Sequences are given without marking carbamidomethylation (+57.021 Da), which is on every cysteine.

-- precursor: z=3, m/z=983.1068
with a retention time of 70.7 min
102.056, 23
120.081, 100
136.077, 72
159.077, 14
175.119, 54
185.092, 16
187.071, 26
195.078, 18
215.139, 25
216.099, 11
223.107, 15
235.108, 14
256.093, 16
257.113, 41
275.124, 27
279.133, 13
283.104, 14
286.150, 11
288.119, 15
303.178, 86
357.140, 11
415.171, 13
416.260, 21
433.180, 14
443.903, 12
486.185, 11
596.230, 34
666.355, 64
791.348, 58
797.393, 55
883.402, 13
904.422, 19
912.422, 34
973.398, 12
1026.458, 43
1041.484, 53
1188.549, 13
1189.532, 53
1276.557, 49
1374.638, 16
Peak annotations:
m/z 175.119: y1
m/z 303.178: y2
m/z 416.260: y3
m/z 666.355: y5
m/z 797.393: y6
m/z 912.422: y7
m/z 1026.458: y8
m/z 1189.532: y9
m/z 1276.557: y10
m/z 215.139: b2
m/z 286.150: y2-NH3
m/z 973.398: b10-H2O
m/z 159.077: TG internal
m/z 187.071: GE internal
m/z 235.108: SF internal
m/z 288.119: TGE internal
m/z 102.056: immonium E
m/z 120.081: immonium F
m/z 136.077: immonium Y
Hits:
#1 ITGESEGTESFLGTDFSYNDMSYLQR (prob. 0.90)
PTMs: none; Precursor mass error: +4.1 ppm; Explained intensity: 64%; Bonds covered: 10 of 25; Protein: Uncharacterized protein TP-0789 domain-containing protein (HMPREF9195_00402, A0AA87NRQ3); Neutral mass: 2946.299 Da

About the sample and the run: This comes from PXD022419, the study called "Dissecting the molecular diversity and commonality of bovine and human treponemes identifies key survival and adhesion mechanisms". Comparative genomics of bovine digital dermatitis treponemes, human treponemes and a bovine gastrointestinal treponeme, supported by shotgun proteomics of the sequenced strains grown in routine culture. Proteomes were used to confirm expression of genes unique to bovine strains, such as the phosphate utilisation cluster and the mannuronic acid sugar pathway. Recorded for this sample: material: cell pellet. The sample was digested using trypsin. MS/MS acquired on Q Exactive.